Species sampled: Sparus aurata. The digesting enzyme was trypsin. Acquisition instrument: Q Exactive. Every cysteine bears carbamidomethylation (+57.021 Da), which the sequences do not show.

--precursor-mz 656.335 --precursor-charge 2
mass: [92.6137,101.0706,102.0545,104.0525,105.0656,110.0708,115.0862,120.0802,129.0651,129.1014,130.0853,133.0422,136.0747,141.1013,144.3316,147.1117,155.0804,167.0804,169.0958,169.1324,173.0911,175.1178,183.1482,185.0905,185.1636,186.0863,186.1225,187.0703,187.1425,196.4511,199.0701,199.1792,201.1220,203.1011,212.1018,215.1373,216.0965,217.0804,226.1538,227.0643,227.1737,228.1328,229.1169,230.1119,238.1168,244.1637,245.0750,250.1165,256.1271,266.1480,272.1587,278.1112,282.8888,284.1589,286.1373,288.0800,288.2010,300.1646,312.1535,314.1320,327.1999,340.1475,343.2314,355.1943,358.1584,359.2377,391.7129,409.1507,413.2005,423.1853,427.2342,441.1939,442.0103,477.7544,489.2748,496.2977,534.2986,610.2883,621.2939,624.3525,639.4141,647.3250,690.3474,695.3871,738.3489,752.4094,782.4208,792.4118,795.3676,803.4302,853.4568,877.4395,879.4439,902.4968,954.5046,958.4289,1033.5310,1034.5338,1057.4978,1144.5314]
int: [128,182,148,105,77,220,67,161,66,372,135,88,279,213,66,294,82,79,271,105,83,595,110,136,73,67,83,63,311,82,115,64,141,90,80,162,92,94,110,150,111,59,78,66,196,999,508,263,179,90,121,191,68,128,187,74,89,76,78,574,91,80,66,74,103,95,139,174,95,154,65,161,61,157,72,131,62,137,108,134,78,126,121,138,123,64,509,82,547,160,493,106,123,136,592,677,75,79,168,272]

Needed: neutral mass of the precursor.
The expression (m/z − 1.00728) × 2 evaluates to 1310.655 Da.

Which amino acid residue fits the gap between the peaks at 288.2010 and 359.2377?
Spacing 71.0367 -> alanine (A), residue mass 71.0371.

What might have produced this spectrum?
EDITASAQHALR - 99%

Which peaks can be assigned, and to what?
175.1178 [y1], 288.2010 [y2], 359.2377 [y3], 496.2977 [y4], 624.3525 [y5], 695.3871 [y6], 782.4208 [y7], 391.7129 [y7++], 853.4568 [y8], 427.2342 [y8++], 954.5046 [y9], 477.7544 [y9++], 534.2986 [y10++], 245.0750 [b2], 358.1584 [b3], 227.0643 [b2-H2O], 340.1475 [b3-H2O], 441.1939 [b4-H2O], 102.0545 [a1], 217.0804 [a2], 647.3250 [prec-H2O++], 212.1018 [internal ASA-H2O], 230.1119 [internal ASA], 101.0706 [imm(Q)], 110.0708 [imm(H)]
Probably co-isolated: APSVYGGAGGYGTR/2 at m/z 656.82, with 169.0958 [b2], 256.1271 [b3], 355.1943 [b4], 610.2883 [y6], 738.3489 [y8], 795.3676 [y9], 958.4289 [y10], 1057.4978 [y11], 1144.5314 [y12]